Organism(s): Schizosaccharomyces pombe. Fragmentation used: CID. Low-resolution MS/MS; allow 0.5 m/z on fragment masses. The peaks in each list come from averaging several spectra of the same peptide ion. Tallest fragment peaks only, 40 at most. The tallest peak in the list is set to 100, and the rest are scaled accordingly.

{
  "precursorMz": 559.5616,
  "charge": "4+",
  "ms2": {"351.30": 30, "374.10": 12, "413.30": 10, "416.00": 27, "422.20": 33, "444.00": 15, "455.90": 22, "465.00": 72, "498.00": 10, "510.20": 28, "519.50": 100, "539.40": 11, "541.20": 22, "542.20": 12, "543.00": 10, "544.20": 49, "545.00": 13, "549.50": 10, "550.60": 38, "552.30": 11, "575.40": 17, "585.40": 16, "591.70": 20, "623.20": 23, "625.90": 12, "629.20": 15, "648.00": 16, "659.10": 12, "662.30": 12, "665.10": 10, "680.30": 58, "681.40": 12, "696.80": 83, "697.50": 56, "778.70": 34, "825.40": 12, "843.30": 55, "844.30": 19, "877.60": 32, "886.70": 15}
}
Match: M[+15.9949]ILISHKPLVPFYESLGFK
Reliability: near certain
Other contenders: none found
Elemental formula: C108H167N23O26S
Intensity explained: 61%
Source protein: Uncharacterized N-acetyltransferase C9.02c (SPAC9.02c, Q9UT25)
Residues: 126-144
Taxon: Schizosaccharomyces pombe
Stretches of unproven order: M1-L3, I4-V10, P11-F12, E14-S15, G17-K19
Annotation: [(519.50, "b13^3"), (696.80, "b12^2 or y18^3"), (465.00, "b12^3"), (680.30, "y6"), (843.30, "y7"), (544.20, "y9^2"), (778.70, "b13^2"), (422.20, "y7^2"), (877.60, "b15-18^2"), (351.30, "y3"), (844.30, "y7+i"), (886.70, "b15^2"), (629.20, "b16^3"), (681.40, "y6+i"), (662.30, "y6-18"), (374.10, "b3"), (825.40, "y7-18")]